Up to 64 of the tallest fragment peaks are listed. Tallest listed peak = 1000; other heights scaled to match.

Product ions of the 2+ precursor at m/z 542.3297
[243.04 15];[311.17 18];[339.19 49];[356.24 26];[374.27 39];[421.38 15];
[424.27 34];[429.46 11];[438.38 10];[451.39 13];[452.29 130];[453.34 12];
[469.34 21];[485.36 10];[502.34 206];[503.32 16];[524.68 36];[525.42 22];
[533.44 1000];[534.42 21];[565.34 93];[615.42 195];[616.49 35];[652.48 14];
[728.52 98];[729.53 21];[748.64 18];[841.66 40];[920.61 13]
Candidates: {"QNLLIQNLK": "high"}
Mods: none
Formula: C48H86N14O14
Matched intensity: 88%
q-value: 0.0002
Organism: Clostridioides difficile
Observed mass: 1082.645 Da
Order not shown by the fragments: Q1-N2, N7-K9
Peak identities: {"b3-17": 339.19, "y3": 374.27, "b4-17": 452.29, "b4-17 isotope": 453.34, "b4": 469.34, "y4": 502.34, "y4 isotope": 503.32, "p-18^2+": 533.44, "b5-17": 565.34, "y5": 615.42, "y5 isotope": 616.49, "y6": 728.52, "y6 isotope": 729.53, "y7": 841.66, "b8-17": 920.61}

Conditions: Sample source (organism): Clostridioides difficile 630. Experimental condition: strain: 630Δerm; material: cells; extract: cytosolic protein fraction; medium: brain heart infusion (BHI) complex medium; time: late exponential phase; internal standard: 15N-labelled cells grown on 15N-CDCM. The proteins were cleaved with trypsin. Instrument: LTQ Orbitrap Velos (fragmentation by CID). Expect fragment mass errors of up to 0.5 m/z.